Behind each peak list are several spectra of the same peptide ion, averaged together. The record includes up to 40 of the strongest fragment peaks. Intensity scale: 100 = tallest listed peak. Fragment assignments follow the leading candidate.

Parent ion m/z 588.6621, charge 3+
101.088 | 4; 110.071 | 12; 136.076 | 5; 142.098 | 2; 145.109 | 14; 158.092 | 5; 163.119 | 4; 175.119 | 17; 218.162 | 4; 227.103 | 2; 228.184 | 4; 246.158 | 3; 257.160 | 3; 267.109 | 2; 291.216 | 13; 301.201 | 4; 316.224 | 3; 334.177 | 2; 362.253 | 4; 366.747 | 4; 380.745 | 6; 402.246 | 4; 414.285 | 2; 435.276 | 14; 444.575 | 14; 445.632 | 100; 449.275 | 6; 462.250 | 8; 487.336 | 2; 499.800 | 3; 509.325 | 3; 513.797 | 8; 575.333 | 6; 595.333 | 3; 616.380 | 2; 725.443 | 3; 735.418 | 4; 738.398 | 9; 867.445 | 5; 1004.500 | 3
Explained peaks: 110.071: imm. H; 136.076: imm. Y; 145.109: tag ion; 158.092: y1-NH3; 175.119: y1; 218.162: a1; 246.158: b1; 257.160: y2-NH3; 316.224: b3++; 334.177: int. YIG; 380.745: b4++; 449.275: b5++; 462.250: y4; 513.797: b6++; 575.333: y5; 595.333: b7++; 738.398: y6; 867.445: y7; 1004.500: y8
Top hit: (itraq4)-TLK(itraq4)EHEYIGMVR (confidence 99%)
PTMs: an iTRAQ 4-plex tag on the N-terminus and an iTRAQ 4-plex tag on K3
Chemical formula: C73[13C]6H130N20[15N]2O21S
Share of listed intensity explained: 39%
Backbone bonds with an ion: 8 of 11

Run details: The specimen is from Arabidopsis thaliana. Fragmentation: HCD.